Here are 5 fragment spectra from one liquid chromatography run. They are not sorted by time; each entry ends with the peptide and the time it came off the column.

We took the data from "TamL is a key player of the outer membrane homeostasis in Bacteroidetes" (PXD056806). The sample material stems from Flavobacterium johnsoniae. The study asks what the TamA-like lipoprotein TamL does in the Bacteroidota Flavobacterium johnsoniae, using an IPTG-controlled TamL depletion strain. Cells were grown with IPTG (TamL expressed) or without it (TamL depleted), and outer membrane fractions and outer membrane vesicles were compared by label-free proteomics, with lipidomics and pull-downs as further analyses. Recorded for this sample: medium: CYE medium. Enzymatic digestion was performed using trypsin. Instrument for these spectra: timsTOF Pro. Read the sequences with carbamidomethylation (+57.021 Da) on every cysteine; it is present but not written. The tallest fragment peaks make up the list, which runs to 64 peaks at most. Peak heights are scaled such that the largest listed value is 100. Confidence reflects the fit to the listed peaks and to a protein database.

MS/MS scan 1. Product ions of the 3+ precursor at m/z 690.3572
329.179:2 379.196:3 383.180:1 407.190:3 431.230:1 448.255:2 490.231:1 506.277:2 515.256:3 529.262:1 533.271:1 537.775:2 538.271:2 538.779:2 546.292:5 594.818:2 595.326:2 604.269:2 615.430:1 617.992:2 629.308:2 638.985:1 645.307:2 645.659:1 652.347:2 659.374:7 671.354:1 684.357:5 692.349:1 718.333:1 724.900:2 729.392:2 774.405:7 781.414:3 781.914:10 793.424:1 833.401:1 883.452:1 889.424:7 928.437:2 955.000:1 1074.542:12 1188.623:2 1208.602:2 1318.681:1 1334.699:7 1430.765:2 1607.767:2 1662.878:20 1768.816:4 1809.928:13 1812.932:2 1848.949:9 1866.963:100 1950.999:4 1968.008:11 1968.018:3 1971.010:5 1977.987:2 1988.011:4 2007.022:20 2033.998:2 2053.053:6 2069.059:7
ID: TTGFTNLFLGKDDLGNDIK
Assignment confidence: near certain, 99%
Marked peaks:
ion	m/z
y7-NH3++	379.196
b4	407.190
b5-H2O	490.231
y5-NH3	529.262
y10++	537.775
y10++ 13C	538.271
y5	546.292
b6-H2O	604.269
y6	659.374
p-H2O+++	684.357
b7-NH3	718.333
y7	774.405
y14++	781.414
y8	889.424
y10	1074.542
y12	1334.699
y13-NH3	1430.765
y15	1662.878
y16	1809.928
y17-H2O	1848.949
y17	1866.963
y18-NH3	1950.999
y18	1968.008
p	2069.059
Elution time: 73.4 minutes

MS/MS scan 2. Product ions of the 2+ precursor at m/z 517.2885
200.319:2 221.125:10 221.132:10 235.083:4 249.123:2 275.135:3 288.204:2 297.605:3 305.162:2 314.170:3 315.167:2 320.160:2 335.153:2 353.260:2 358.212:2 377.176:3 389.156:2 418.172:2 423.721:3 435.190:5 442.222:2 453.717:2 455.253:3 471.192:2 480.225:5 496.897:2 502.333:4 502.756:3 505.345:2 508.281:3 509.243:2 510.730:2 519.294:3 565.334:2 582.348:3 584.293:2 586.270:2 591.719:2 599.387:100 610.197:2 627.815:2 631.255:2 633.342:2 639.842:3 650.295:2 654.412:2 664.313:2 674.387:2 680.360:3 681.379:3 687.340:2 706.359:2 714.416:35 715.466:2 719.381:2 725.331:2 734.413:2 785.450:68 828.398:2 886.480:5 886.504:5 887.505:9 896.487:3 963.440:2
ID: FTADPTLLR
Assignment confidence: near certain, 99%
Marked peaks:
ion	m/z
a2	221.132
b2	249.123
y2	288.204
b3	320.160
b4	435.190
y4	502.333
p-H2O++	508.281
y5	599.387
y6	714.416
y7	785.450
y8	886.504
Elution time: 62.3 minutes

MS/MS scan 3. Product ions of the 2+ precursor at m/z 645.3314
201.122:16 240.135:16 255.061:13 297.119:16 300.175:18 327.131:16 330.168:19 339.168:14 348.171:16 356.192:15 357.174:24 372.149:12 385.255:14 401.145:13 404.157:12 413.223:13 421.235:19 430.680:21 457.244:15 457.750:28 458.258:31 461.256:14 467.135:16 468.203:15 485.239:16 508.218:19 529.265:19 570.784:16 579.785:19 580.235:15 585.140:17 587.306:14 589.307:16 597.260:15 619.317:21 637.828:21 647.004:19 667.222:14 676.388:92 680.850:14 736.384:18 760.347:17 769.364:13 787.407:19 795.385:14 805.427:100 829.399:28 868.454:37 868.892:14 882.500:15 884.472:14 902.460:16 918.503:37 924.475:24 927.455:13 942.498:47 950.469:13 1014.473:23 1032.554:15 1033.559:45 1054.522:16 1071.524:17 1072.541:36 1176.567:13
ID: GAENLEKSLESL
Assignment confidence: near certain, 99%
Marked peaks:
ion	m/z
y2-H2O	201.122
y3-H2O	330.168
y3	348.171
int ENL	357.174
b4	372.149
int LEKS	458.258
y4	461.256
b5-NH3	468.203
b5	485.239
b11-H2O++	570.784
b11++	579.785
b6-NH3	597.260
y6	676.388
y7-H2O	787.407
y7	805.427
b8	829.399
y8	918.503
b9-H2O	924.475
b9	942.498
y9	1032.554
b10-NH3	1054.522
b10	1071.524
Elution time: 66.4 minutes

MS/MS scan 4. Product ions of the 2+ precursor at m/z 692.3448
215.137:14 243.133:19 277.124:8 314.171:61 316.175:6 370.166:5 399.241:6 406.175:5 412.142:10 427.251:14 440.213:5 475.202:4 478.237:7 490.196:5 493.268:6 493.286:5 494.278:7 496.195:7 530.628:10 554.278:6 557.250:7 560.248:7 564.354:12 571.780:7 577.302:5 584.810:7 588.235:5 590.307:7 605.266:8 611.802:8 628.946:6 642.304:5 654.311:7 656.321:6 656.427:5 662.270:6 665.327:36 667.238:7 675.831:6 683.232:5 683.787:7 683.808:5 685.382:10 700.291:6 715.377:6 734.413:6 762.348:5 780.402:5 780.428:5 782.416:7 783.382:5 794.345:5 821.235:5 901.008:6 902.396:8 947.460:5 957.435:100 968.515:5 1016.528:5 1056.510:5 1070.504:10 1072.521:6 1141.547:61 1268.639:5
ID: IEAIYEGDFAQK
Assignment confidence: near certain, 99%
Marked peaks:
ion	m/z
a2	215.137
b2	243.133
b3	314.171
b4	427.251
y4	493.268
b5	590.307
y6	665.327
y8	957.435
y9	1070.504
y10	1141.547
Elution time: 51.9 minutes

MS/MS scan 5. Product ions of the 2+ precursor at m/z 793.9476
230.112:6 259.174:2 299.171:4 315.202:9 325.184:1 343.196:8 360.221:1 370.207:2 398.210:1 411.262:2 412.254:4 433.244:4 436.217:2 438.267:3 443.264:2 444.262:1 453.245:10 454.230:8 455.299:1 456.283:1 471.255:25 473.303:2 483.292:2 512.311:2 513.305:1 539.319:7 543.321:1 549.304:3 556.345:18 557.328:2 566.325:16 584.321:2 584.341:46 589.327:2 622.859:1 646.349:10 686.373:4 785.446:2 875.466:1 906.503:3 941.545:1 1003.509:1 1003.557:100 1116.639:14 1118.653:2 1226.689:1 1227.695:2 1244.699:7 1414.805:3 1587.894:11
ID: TAGLQIPLFGGVNTAK
Assignment confidence: near certain, 99%
Marked peaks:
ion	m/z
b3	230.112
int GLQ	299.171
a4	315.202
b4-H2O	325.184
b4	343.196
int AGLQ	370.207
int GLQI	412.254
y4	433.244
a5	443.264
b5-H2O	453.245
b5-NH3	454.230
b5	471.255
a6	556.345
b6-H2O	566.325
b6	584.341
y6	589.327
y12++	622.859
y7	646.349
p-NH3++	785.446
y9	906.503
b9	941.545
y10	1003.557
y11	1116.639
y12-H2O	1226.689
y12-H2O 13C	1227.695
y12	1244.699
y14	1414.805
Elution time: 76.6 minutes